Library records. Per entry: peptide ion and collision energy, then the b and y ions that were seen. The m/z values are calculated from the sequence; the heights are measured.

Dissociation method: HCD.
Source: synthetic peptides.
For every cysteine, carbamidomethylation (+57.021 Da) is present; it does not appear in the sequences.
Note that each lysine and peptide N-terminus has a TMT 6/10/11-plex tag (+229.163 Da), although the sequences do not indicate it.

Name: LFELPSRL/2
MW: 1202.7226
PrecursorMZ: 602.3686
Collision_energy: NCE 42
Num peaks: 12
132.102 4 y1
288.203 3 y2
343.254 34 b1
472.288 34 y4
490.323 21 b2
536.821 12 b7^2
585.372 29 y5
619.365 100 b3
714.414 8 y6
732.449 52 b4
861.483 31 y7
916.534 8 b6

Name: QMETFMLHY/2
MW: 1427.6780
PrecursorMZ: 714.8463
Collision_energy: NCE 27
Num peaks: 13
319.140 59 y2
358.229 3 b1
432.224 8 y3
489.269 2 b2
563.265 2 y4
618.312 5 b3
624.309 40 b8^2
719.360 9 b4
811.381 1 y6
866.428 31 b5
997.468 66 b6
1071.464 2 y8
1110.552 100 b7

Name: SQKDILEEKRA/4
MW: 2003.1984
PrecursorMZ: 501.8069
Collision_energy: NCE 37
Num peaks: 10
302.211 56 y3^2
366.732 25 y4^2
459.276 100 b4^2
487.795 6 y6^2
515.818 38 b5^2
544.337 56 y7^2
572.361 19 b6^2
587.024 12 b9^3
636.882 25 b7^2
701.403 19 b8^2

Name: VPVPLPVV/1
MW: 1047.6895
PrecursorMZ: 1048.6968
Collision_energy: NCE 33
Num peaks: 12
217.155 1 y2
314.207 77 y3
329.239 100 b1
426.291 19 b2
427.292 4 y4
524.344 39 y5
525.360 96 b3
622.413 4 b4
623.413 2 y6
720.465 16 y7
735.497 36 b5
931.618 4 b7

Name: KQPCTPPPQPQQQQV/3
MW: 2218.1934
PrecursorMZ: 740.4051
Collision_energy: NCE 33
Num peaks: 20
246.145 6 y2
358.247 2 b2^2
374.203 3 y3
486.789 4 b4^2
502.262 1 y4
537.312 34 b5^2
585.839 9 b6^2
587.428 3 b1
634.365 8 b7^2
682.892 2 b8^2
715.487 7 b2
727.373 10 y6
746.921 100 b9^2
859.477 10 b11^2
923.506 5 b12^2
972.570 4 b4
987.535 2 b13^2
1073.618 29 b5
1146.590 2 y10
1492.835 5 b9

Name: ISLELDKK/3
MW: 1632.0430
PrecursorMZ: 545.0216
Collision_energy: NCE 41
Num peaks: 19
343.254 60 b1
367.270 100 y2^2
376.276 44 y1
424.784 9 y3^2
430.286 39 b2
481.326 22 y4^2
543.370 19 b3
545.847 14 y5^2
602.389 16 y6^2
629.395 9 b7^2
645.905 64 y7^2
672.413 48 b4
733.534 15 y2
785.497 15 b5
848.561 9 y3
900.524 69 b6
961.645 8 y4
1090.687 9 y5
1290.803 7 y7